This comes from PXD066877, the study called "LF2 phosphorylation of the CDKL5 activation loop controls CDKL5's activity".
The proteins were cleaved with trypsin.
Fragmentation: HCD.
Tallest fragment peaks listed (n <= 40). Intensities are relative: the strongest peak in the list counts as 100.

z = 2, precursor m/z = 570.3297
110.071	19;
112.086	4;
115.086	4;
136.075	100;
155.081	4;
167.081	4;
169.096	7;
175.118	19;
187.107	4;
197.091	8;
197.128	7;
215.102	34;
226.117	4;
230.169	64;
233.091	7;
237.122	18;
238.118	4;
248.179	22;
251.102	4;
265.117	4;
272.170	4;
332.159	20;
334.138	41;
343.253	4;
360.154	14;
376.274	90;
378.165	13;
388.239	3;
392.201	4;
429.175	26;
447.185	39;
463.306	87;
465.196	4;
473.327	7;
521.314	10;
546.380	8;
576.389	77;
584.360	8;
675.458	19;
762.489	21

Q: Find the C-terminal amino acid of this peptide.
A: Lysine (K)

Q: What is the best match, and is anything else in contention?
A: {"[+42.0106]-ATYSVISK[+229.1629]": "99%"}

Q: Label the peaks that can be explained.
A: 376.274 -> y1 | 463.306 -> y2 | 576.389 -> y3 | 675.458 -> y4 | 762.489 -> y5 | 215.102 -> b2 | 378.165 -> b3 | 465.196 -> b4 | 197.091 -> b2-H2O | 360.154 -> b3-H2O | 447.185 -> b4-H2O | 187.107 -> a2 | 233.091 -> YS-H2O internal | 237.122 -> TY-CO internal | 251.102 -> YS internal | 265.117 -> TY internal | 136.075 -> imm. Y | 230.169 -> tag ion

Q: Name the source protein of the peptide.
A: Trichohyalin-plectin-homology domain-containing protein (CHLRE_02g078550v5, A0A2K3E0E3), residues 2 to 9.

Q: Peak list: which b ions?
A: b2, b3 and b4.